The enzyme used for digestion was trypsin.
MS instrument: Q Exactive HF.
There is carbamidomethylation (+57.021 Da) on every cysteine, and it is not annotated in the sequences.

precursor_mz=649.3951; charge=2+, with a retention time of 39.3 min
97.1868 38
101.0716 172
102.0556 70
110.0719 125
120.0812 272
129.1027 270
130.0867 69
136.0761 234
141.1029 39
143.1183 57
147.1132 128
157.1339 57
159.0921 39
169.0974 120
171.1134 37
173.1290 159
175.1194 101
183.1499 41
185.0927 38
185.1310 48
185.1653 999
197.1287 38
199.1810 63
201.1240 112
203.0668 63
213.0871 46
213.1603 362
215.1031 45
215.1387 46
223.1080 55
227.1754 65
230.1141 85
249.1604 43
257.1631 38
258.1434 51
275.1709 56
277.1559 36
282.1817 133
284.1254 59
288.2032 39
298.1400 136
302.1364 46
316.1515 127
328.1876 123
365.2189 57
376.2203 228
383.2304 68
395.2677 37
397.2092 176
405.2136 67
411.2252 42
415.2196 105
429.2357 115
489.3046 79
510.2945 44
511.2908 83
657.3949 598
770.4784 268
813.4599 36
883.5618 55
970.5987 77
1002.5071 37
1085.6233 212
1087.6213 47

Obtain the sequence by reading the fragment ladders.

Charge 2+ and m/z 649.3951 put the neutral mass of the precursor at 1296.776 Da.

From the C-terminus, the y series, with water plus one proton (19.018) as its origin:
y1 147.1132: +128.0954 = K
y2 275.1709: +128.0577 = Q
y3 376.2203: +101.0494 = T
y4 489.3046: +113.0843 = L/I
y6 657.3949: +168.0903 = a gap that fits A + P (order open)
y7 770.4784: +113.0835 = L/I
y8 883.5618: +113.0834 = L/I
y9 970.5987: +87.0369 = S
y10 1085.6233: +115.0246 = D
MH+ minus the last y ion: 212.16 = a gap that fits L/I + V (order open)

In the b series, reading runs from the N-terminus and begins at a proton (1.007):
b2 213.1603: +212.1530 = a gap that fits L/I + V (order open)
b3 328.1876: +115.0273 = D
b4 415.2196: +87.0320 = S

From these steps alone: (212.1530 Da)DSLL(168.0903 Da)LTQK. Mass does not tell L from I, so L stands for either.

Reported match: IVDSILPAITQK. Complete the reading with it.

212.1530: IV, 212.152 by calculation
168.0903: PA, 168.090 by calculation
The whole peptide comes to 1296.765 Da, against 1296.776 measured.

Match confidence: very high, 99%
Peaks accounted for: a2 185.1653; y6 657.3949; b2 213.1603; y1-H2O 129.1027; y7 770.4784; y3 376.2203; y10 1085.6233; b4-H2O 397.2092; immonium Q 101.0716; int SI-CO 173.1290; int DSI-H2O 298.1400; int LPA 282.1817; y1 147.1132; int DSI 316.1515; b3 328.1876; int PA 169.0974; int DSIL 429.2357; int SI 201.1240; b4 415.2196; int TQ 230.1141; int PAITQ 511.2908; y4 489.3046; y9 970.5987; y1-NH3 130.0867; int PAIT 383.2304; int IL 227.1754; int DS 203.0668; int IL-CO 199.1810; int VDS-H2O 284.1254; int AI-CO 157.1339; y2 275.1709; y8 883.5618; y2-NH3 258.1434; int AI 185.1310; int IT 215.1387; int VDS 302.1364; int VD 215.1031; b5-H2O 510.2945; int PA-CO 141.1029; int IT-H2O 197.1287; y2-H2O 257.1631; int ILPA 395.2677